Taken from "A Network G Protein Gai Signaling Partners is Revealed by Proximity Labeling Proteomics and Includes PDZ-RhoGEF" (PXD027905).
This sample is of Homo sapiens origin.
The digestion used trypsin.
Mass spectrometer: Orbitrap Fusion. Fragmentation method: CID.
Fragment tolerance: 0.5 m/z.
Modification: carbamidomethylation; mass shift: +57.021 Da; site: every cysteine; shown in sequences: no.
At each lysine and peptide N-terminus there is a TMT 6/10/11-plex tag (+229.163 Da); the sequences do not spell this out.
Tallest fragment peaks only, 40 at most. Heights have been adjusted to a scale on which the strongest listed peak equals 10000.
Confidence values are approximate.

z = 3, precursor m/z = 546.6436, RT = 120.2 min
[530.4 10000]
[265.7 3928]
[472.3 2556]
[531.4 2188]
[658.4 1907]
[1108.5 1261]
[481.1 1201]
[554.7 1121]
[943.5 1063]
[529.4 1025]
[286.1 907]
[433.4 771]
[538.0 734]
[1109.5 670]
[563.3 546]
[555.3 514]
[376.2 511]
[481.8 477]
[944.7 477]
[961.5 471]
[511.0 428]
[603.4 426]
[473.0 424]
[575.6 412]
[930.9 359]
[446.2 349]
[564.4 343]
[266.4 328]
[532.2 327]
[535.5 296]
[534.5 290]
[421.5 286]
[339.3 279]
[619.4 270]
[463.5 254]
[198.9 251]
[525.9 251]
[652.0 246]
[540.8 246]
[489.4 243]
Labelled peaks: y1 +K at 376.2; y2 +G at 433.4; y3 +P at 530.4; y3(2+) at 265.7; y4(2+) +F at 339.3; b2 +TD at 446.2; b4 +VI at 658.4; b7 +SDT at 961.5; b7(2+) at 481.1; b8 +F at 1108.5; b8(2+) at 554.7; b9(2+) +P at 603.4; b7-18 at 943.5; b7-18(2+) at 472.3; y3 isotope at 531.4; b7-18 isotope at 944.7; b8 isotope at 1109.5
Interpretation: TDVISDTFPGK (confidence 99%)
Monoisotopic mass: 1636.9078 Da; Bonds covered: 6 of 10; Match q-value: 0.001; Protein's organism: Homo sapiens; Neutral mass: 1636.909 Da; Residues the ladder does not order: T1-D2, V3-I4, S5-T7